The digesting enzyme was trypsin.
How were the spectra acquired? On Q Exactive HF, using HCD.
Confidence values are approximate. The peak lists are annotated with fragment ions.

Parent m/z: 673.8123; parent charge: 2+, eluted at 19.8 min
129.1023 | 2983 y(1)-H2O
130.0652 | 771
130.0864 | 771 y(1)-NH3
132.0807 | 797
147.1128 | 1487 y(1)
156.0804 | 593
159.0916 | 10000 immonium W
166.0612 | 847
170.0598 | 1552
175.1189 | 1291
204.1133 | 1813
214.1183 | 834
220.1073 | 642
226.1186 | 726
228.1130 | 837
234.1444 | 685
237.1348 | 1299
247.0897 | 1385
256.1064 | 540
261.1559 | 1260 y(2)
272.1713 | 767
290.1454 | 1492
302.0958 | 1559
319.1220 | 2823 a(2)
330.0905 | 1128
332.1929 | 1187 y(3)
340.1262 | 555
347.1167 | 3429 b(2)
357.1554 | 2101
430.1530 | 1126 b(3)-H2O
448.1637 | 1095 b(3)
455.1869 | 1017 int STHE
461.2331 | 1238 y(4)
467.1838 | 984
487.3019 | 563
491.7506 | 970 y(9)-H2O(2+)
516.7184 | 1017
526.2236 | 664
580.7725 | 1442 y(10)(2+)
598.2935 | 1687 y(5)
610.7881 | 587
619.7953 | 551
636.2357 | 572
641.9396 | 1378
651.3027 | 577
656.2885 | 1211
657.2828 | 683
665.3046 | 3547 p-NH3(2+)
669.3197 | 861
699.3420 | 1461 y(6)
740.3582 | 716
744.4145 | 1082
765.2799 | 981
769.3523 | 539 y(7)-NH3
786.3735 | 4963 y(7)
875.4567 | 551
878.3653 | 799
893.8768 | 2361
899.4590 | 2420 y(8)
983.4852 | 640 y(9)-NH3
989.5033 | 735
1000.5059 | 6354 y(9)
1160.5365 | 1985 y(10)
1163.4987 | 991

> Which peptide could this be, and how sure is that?
WC(cam)TISTHEANK
Probability correct: 99%
Alternatives: none in contention
Apparently also in the isolation window: ETQNMAWSKPR [z=2] - y(1) (175.1189) | y(2) (272.1713) | y(4) (487.3019) | y(6) (744.4145) | y(7) (875.4567) | y(8) (989.5033)